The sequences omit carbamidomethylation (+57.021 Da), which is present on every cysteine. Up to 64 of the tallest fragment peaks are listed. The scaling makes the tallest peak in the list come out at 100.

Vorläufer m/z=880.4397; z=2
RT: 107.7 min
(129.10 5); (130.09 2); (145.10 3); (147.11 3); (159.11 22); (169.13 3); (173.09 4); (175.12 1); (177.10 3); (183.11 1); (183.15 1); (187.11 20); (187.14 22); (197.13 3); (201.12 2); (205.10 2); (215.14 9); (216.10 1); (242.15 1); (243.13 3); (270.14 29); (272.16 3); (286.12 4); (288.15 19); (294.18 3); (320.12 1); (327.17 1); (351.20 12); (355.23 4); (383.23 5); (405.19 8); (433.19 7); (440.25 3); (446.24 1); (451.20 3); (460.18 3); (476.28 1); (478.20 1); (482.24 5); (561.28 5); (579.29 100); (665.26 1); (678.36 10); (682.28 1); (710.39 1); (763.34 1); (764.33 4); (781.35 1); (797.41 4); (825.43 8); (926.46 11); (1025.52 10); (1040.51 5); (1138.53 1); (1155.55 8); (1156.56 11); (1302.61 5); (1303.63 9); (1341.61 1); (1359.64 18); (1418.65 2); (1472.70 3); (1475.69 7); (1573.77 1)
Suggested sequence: SVTIGFDNTFVPMGFK (99%)
Elemental formula: C82H122N18O23S
Share of listed intensity explained: 79%
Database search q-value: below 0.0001
Protein: Amino acid ABC transporter substrate-binding protein (IGS65_002410, A0AAX1K3R8)
Position in protein: 41-56
Species: Streptococcus mutans
Order not fixed by the main ion series: S1-V2, N8-T9
Peak annotations:
147.11: y1
294.18: y2
351.20: y3
482.24: y4
579.29: y5
678.36: y6
825.43: y7
1040.51: y9
1155.55: y10
1302.61: y11
1359.64: y12
1573.77: y14
187.11: b2
288.15: b3
129.10: y1-H2O
130.09: y1-NH3
1138.53: y10-NH3
1341.61: y12-H2O
270.14: b3-H2O
383.23: b4-H2O
440.25: b5-H2O
159.11: a2
169.13: int VP-CO
177.10: int GF-CO
183.11: int VT-H2O
187.14: int TI-CO
197.13: int VP
201.12: int VT
205.10: int GF
215.14: int TI
216.10: int NT
272.16: int TIG
286.12: int PMG
320.12: int GFD
433.19: int PMGF
478.20: int FDNT
1156.56: y10 isotope

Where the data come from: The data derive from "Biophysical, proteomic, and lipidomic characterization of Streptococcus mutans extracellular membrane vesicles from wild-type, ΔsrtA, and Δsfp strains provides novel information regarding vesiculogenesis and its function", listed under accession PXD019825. The analysed material came from Streptococcus mutans serotype C. Conditions of this sample: material: cytoplasmic membrane; medium: Terleckyj defined medium; genotype: srtA deletion. Protein cleavage by trypsin. Instrument = Q Exactive HF.